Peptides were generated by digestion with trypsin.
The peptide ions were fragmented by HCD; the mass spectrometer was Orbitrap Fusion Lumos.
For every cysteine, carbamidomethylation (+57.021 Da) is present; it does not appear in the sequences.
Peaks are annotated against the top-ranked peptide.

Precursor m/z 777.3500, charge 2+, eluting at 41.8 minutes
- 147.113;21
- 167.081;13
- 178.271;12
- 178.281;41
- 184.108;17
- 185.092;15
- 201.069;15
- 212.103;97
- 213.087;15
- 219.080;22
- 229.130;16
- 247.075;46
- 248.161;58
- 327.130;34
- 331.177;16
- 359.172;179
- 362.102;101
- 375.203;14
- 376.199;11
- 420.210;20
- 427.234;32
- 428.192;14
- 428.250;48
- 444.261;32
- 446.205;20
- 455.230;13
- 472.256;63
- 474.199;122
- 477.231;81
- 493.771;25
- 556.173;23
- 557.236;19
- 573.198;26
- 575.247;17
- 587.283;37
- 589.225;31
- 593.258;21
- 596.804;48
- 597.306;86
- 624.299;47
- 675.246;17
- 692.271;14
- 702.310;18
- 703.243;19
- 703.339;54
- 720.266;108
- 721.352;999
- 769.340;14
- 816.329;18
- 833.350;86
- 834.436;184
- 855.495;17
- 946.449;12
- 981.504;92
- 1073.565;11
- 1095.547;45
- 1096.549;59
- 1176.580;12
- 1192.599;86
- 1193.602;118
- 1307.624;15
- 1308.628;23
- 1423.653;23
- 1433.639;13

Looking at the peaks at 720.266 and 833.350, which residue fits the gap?
It works out to 113.084, which fits leucine or isoleucine (L/I) (residue mass 113.084).

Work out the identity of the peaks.
147.113 is y1; 248.161 is y2; 420.210 is y4; 477.231 is y5; 624.299 is y6; 721.352 is y7; 834.436 is y8; 981.504 is y9; 1095.547 is y10; 1192.599 is y11; 596.804 is y11²⁺; 1307.624 is y12; 247.075 is b2; 362.102 is b3; 573.198 is b5; 720.266 is b6; 833.350 is b7; 703.339 is y7-H2O; 556.173 is b5-NH3; 703.243 is b6-NH3; 816.329 is b7-NH3; 219.080 is a2; 692.271 is a6; 184.108 is int PN-CO; 185.092 is int DP-CO; 212.103 is int PN; 213.087 is int DP; 327.130 is int DPN; 359.172 is int PNF; 375.203 is int NFI; 472.256 is int PNFI; 474.199 is int DPNF; 575.247 is int PFGGDT; 1096.549 is y10 13C; 1193.602 is y11 13C; 1308.628 is y12 13C

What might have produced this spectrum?
MDDPNFIPFGGDTK (confident)

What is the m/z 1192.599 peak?
The identity of the m/z 1192.599 peak is y11: the last 11 residues (PNFIPFGGDTK), charge 1+.

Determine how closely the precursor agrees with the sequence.
With a calculated m/z of 777.3507, the error comes to -0.9 ppm.

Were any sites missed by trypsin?
None present.

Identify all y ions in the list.
y1, y2, y4, y5, y6, y7, y8, y9, y10, y11 and y12.